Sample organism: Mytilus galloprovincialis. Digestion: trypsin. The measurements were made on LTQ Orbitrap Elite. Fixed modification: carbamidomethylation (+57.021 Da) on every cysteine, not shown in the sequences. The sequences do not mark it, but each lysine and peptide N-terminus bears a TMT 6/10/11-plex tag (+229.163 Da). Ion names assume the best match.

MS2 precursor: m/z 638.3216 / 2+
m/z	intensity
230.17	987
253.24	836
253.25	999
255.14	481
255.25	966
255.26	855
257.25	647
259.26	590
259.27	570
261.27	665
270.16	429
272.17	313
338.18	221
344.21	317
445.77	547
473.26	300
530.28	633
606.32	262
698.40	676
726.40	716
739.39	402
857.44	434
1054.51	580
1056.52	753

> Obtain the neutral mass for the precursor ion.
M = (m/z − 1.00728) × 2 = 1274.629 Da.

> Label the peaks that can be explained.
{"272.17": "y2 +PR", "344.21": "b1 +N", "473.26": "b2 +E", "530.28": "b3 +G", "726.40": "b5 +PV", "857.44": "b6 +M", "255.14": "y2-17", "739.39": "y7-64", "698.40": "a5", "606.32": "precursor-64^2", "230.17": "tag ion"}

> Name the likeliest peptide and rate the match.
NEGPVMM[+15.9949]PR
Estimated probability: 95%

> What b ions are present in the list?
b1, b2, b3, b5 and b6.

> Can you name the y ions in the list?
y2.

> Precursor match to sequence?
Compared with the calculated m/z (638.3230), the error amounts to -2.2 ppm.